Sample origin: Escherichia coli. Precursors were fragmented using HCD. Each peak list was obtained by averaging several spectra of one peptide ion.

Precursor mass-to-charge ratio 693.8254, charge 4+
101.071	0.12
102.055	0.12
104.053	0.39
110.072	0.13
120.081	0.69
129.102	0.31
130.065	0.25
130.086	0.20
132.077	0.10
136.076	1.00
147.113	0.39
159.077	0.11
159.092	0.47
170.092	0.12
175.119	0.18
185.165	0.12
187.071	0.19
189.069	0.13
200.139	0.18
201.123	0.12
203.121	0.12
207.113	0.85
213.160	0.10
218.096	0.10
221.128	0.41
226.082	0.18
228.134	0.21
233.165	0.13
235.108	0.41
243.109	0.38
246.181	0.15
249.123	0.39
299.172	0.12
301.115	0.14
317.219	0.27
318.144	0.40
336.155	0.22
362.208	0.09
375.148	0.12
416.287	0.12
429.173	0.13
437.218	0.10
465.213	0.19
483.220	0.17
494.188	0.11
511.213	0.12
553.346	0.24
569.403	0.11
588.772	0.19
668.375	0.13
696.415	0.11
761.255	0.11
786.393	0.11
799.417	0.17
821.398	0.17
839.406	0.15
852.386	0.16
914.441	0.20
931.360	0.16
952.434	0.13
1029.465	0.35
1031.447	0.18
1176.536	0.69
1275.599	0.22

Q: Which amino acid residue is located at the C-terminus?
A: K, lysine.

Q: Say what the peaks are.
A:
101.071 → immonium Q
102.055 → immonium E
104.053 → immonium M
110.072 → immonium H
120.081 → immonium F
129.102 → y1-H2O
130.086 → y1-NH3
136.076 → immonium Y
147.113 → y1
159.077 → internal GE-CO
159.092 → immonium W
187.071 → internal GE
189.069 → internal GM
200.139 → internal QV-CO
207.113 → a2
221.128 → internal TF-CO
228.134 → internal QV
235.108 → b2
243.109 → internal NQ
246.181 → y2
249.123 → internal TF
301.115 → internal GEN
317.219 → y3
318.144 → b3-H2O
336.155 → b3
362.208 → internal TFI
375.148 → internal WGM
416.287 → y4
429.173 → internal GENQ
465.213 → b4-H2O
483.220 → b4
553.346 → y5
588.772 → y10++
668.375 → y6
799.417 → y7
821.398 → b7-H2O
839.406 → b7
852.386 → y15++
914.441 → y8
952.434 → b8-H2O
1029.465 → y9
1176.536 → y10
1275.599 → y11

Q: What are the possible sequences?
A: AYTFIWGMVGENQVFDDMDHVAVK (confidence 0.99)

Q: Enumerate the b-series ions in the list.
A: b2, b3, b4 and b7.

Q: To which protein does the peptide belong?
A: 4-deoxy-L-threo-5-hexosulose-uronate ketol-isomerase (kduI, Q46938), residues 252 to 275.

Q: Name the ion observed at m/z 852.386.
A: m/z 852.386 is labelled y15++, which refers to the last 15 residues (GENQVFDDMDHVAVK), charge 2+.

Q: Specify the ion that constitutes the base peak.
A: m/z 136.076 corresponds to immonium Y, i.e. the immonium ion of tyrosine.